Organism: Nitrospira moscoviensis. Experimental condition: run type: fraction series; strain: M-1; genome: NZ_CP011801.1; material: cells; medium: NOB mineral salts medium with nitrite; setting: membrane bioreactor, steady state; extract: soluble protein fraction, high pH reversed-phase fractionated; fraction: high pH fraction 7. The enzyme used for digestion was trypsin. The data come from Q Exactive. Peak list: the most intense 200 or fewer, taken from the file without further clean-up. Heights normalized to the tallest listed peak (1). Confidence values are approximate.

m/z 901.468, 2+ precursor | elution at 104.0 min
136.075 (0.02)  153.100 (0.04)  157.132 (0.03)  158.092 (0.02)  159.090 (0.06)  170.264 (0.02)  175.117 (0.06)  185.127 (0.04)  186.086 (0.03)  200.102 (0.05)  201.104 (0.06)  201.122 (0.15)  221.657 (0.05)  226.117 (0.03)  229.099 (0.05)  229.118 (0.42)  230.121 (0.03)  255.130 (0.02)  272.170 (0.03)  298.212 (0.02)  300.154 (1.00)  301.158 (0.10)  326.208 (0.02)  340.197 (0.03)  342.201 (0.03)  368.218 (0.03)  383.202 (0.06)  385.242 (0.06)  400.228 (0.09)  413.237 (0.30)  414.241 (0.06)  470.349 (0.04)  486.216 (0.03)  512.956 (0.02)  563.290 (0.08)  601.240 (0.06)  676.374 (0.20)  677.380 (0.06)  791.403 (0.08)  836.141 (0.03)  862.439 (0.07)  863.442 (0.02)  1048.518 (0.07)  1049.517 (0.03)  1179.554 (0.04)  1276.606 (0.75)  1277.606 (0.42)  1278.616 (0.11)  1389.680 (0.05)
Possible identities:
1. DLALIPMWADIYPGAR - very strong
Modified residues: none
Monoisotopic mass: 1800.9233 Da
Intensity explained: 92%
Bond coverage: 12 of 15
Source protein: tRNA (adenine(58)-N(1))-methyltransferase TrmI (trmI, A0A0K2G779)
Residues: 84-99
Protein's organism: Nitrospira moscoviensis
Observed mass: 1800.921 Da
Ion assignments:
300.154 → b3
1276.606 → y11
1277.606 → y11 iso1
229.118 → b2
413.237 → b4
676.374 → y6
201.122 → a2
1278.616 → y11 iso2
301.158 → b3 iso1
400.228 → y4
791.403 → y7
563.290 → y5
862.439 → y8
1048.518 → y9
175.117 → y1
201.104 → PM-28 internal
677.380 → y6 iso1
159.090 → Imm-W
385.242 → a4
414.241 → b4 iso1
601.240 → PMWAD internal
383.202 → y4-17
1389.680 → y12
229.099 → PM internal
1179.554 → y10
185.127 → LA internal
230.121 → b2 iso1
157.132 → LA-28 internal
226.117 → PGA internal
486.216 → PMWA internal
1049.517 → y9 iso1
136.075 → Imm-Y
298.212 → LAL internal
863.442 → y8 iso1
158.092 → y1-17